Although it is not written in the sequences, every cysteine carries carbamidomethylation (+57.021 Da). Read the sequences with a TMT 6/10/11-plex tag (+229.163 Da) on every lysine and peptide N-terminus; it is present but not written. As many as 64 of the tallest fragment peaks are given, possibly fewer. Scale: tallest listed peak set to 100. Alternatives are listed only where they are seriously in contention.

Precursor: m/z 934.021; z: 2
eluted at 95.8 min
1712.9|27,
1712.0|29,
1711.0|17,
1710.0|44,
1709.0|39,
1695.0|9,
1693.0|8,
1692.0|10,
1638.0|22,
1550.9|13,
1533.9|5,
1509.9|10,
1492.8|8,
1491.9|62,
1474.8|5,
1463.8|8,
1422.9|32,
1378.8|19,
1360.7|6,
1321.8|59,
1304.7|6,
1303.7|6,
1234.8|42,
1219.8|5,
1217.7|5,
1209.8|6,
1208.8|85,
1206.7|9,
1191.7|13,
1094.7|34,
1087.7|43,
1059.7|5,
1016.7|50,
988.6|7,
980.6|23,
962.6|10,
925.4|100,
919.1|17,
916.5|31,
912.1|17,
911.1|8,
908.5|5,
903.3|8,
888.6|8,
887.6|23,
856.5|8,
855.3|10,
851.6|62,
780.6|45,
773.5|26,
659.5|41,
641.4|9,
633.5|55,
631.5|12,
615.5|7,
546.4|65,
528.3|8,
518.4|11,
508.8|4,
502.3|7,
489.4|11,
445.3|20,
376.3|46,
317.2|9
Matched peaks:
m/z 925.4: precursor-H2O++
m/z 1208.8: y9+
m/z 546.4: y3+ or b3+
m/z 851.6: y6+
m/z 1491.9: b12+
m/z 1321.8: y10+
m/z 633.5: y4+
m/z 1016.7: b7+
m/z 376.3: y1+
m/z 780.6: y5+
m/z 1087.7: b8+
m/z 1234.8: b9+
m/z 659.5: b4+
m/z 1094.7: y8+
m/z 1422.9: y11+
m/z 773.5: b5+
m/z 980.6: y7+
m/z 887.6: b6+
m/z 445.3: b2+
m/z 1378.8: b11+
m/z 1191.7: y9-NH3+
m/z 1550.9: y12+
m/z 631.5: a4+
m/z 489.4: y2+
m/z 518.4: a3+
m/z 962.6: y7-H2O+
m/z 317.2: b1+
m/z 641.4: b4-H2O+
m/z 1206.7: a9+
m/z 888.6: b6+ isotope
m/z 1463.8: a12+
m/z 528.3: b3-H2O+
m/z 1492.8: b12+ isotope
m/z 615.5: y4-H2O+
m/z 988.6: a7+
m/z 1360.7: b11-H2O+
m/z 1209.8: y9+ isotope
m/z 1474.8: b12-NH3+
m/z 1533.9: y12-NH3+
m/z 1059.7: a8+
m/z 1217.7: b9-NH3+
Candidates, best first:
1. SQTINNEAFSGIK: very strong
Mods: only the fixed ones
Elemental formula: C76[13C]8H137N19[15N]2O26
Monoisotopic mass: 1866.0253 Da
Share of listed intensity explained: 76%
Backbone bonds with an ion: 11 of 12
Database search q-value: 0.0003
Protein: Tudor domain-containing protein 3 (TDRD3, Q9H7E2)
Position in protein: 458-470
Protein's organism: Homo sapiens
Neutral mass: 1866.027 Da
Order not shown by the fragments: S10-G11

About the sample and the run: Material from Homo sapiens was analysed. Sample conditions: run type: fraction series; strain: Jurkat; material: cells; health: T-cell acute lymphoblastic leukemia cell line; time: 4 hours; tmt channels: vehicle (DMSO) x3, ALV1 1 µM, ALV2 1 µM; fraction: 13. The peptides result from digestion with trypsin. Recorded with CID fragmentation (instrument: Orbitrap Fusion Lumos). Fragments were measured at unit resolution, so match them within 0.5 m/z.